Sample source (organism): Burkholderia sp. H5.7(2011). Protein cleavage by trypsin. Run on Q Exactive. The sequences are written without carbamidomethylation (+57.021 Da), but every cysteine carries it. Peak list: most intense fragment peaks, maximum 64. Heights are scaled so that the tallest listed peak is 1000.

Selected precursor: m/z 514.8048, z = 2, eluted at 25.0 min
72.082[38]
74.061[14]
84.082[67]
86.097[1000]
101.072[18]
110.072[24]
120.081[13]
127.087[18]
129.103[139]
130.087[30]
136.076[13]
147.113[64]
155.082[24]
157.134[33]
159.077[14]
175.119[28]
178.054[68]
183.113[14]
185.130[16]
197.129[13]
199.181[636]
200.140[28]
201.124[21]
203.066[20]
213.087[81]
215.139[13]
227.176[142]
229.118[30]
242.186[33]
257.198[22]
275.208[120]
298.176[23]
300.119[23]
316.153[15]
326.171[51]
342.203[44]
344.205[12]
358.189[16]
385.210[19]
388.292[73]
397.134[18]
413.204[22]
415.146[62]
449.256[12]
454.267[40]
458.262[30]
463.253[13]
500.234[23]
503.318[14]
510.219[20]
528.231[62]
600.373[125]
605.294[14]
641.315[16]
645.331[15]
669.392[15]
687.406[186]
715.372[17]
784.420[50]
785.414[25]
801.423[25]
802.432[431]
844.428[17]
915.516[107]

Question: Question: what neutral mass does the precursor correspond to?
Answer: The m/z less the proton mass (1.00728), all multiplied by 2, is 1027.595 Da.

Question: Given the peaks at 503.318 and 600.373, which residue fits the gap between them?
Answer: The observed gap, 97.055, agrees with the residue mass of proline (P), 97.053.

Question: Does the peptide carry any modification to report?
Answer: None.

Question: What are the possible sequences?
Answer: LLDSPDIKK
Certainty: very strong, 99%
Next best: none close

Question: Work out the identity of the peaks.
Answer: 84.082: K-NH3 immonium; 86.097: L/I immonium; 129.103: y1-H2O; 130.087: y1-NH3; 147.113: y1; 199.181: a2; 201.124: int(LD-CO); 203.066: int(DS); 213.087: int(PD); 227.176: b2; 229.118: int(LD); 242.186: int(IK); 257.198: y2-H2O; 275.208: y2; 300.119: int(DSP); 316.153: int(LDS); 326.171: int(PDI); 342.203: b3; 344.205: y6^2+; 388.292: y3; 413.204: int(LDSP); 415.146: int(DSPD); 449.256: y8-H2O^2+; 454.267: int(PDIK); 458.262: y8^2+; 503.318: y4; 600.373: y5; 641.315: b6; 669.392: y6-H2O; 687.406: y6; 784.420: y7-H2O; 802.432: y7; 915.516: y8

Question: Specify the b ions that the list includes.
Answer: b2, b3 and b6.